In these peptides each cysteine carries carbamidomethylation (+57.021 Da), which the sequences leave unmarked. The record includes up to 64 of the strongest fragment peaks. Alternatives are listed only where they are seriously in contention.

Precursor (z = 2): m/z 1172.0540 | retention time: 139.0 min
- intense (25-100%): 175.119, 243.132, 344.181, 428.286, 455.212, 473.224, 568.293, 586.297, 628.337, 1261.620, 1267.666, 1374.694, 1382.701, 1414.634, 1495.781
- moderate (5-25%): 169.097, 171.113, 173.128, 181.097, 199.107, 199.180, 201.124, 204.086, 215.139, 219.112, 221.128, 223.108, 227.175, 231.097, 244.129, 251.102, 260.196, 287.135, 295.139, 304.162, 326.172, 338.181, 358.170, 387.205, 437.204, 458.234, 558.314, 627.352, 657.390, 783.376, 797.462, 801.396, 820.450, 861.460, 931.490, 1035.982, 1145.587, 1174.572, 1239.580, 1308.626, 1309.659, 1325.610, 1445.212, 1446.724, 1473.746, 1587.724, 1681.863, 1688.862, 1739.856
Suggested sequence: SIWANNADYCSLQYAGTPALK (prob. 0.90)
PTMs: only the fixed ones; Formula: C104H155N27O33S; Theoretical neutral mass: 2342.1001 Da; Matched intensity: 17%; Cleavages seen: 7 of 20; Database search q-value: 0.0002; Observed mass: 2342.093 Da; Stretches of unproven order: S1-I2, N5-Q13, A15-T17, P18-A19, L20-K21
Peak identities:
- y2, 260.196
- y4, 428.286
- y7, 657.390
- y8, 820.450
- b2, 201.124
- b3, 387.205
- b4, 458.234
- y9-17, 931.490
- a2, 173.128

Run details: Sample origin: Schistosoma mansoni. Recorded for this sample: material: male posterior third (back end); time: adult, 45 days after mouse infection; sex: male. The protease here was trypsin.